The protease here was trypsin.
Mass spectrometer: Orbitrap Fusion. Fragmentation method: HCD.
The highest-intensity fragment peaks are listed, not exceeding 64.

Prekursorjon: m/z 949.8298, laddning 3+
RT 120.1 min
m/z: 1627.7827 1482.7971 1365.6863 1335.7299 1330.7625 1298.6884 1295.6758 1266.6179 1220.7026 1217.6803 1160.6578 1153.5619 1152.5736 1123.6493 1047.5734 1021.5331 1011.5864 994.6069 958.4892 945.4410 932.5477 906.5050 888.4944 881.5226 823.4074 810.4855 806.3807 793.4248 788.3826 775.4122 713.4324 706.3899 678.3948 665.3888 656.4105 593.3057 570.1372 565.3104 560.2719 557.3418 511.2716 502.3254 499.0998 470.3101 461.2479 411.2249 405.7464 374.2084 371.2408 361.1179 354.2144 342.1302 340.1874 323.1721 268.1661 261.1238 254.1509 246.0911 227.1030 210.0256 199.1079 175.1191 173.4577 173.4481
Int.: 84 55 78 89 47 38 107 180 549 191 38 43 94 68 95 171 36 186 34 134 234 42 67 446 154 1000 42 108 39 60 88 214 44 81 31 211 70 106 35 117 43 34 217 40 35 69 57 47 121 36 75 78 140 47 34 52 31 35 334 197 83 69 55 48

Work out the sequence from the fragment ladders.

At charge 3+, a precursor m/z of 949.8298 gives a neutral mass of 2846.468 Da.

y-ion series, C-terminus onward, starting at 19.018 (water plus a proton):
y1 175.1191: +156.1013 = R
y3 371.2408: +196.1217 = a mass that would fit P + V
y4 470.3101: +99.0693 = V
y5 557.3418: +87.0317 = S
y6 656.4105: +99.0687 = V
y7 713.4324: +57.0219 = G
y8 810.4855: +97.0531 = P
y9 881.5226: +71.0371 = A
y10 994.6069: +113.0843 = L/I
y11 1123.6493: +129.0424 = E
y12 1220.7026: +97.0533 = P
y13 1335.7299: +115.0273 = D
y14 1482.7971: +147.0672 = F
Difference between MH+ and the last y ion: 1364.68 = a gap, not read here

b series, read from the N-terminus, beginning at a proton (1.007):
b(n) 593.3057: +592.2984 = a gap, not read here
b(n) 706.3899: +113.0842 = L/I
b(n) 793.4248: +87.0349 = S
b(n) 906.5050: +113.0802 = L/I
b(n) 1021.5331: +115.0281 = D
b(n) 1152.5736: +131.0405 = M
b(n) 1266.6179: +114.0443 = N
b(n) 1365.6863: +99.0684 = V
b(n) 1627.7827: +262.0964 = a mass that would fit D + F, or M + M

Putting the steps together: (592.2984 Da)LSLDMNVFDPELAPGVSV(196.1217 Da)R. This is not a full sequence. L stands for leucine or isoleucine, which have the same mass.

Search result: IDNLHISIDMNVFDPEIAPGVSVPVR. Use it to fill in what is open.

Gap 592.2984 -> IDNLH (592.297)
Gap 196.1217 -> PV (196.121)
Calculated mass 2846.464 Da; observed 2846.468 Da.

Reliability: very strong
Peak labels: 175.1191 y1, 199.1079 PE-CO internal, 227.1030 PE internal, 246.0911 MN internal, 254.1509 PGV internal, 340.1874 PEI internal, 342.1302 DPE internal, 354.2144 y3-NH3, 361.1179 DMN internal, 371.2408 y3, 405.7464 y8²⁺, 411.2249 PEIA internal, 470.3101 y4, 511.2716 b9²⁺, 557.3418 y5, 565.3104 a5, 593.3057 b5, 656.4105 y6, 678.3948 a6, 706.3899 b6, 713.4324 y7, 775.4122 b7-H2O, 793.4248 b7, 810.4855 y8, 881.5226 y9, 888.4944 b8-H2O, 906.5050 b8, 994.6069 y10, 1021.5331 b9, 1123.6493 y11, 1152.5736 b10, 1220.7026 y12, 1266.6179 b11, 1335.7299 y13, 1365.6863 b12, 1482.7971 y14, 1627.7827 b14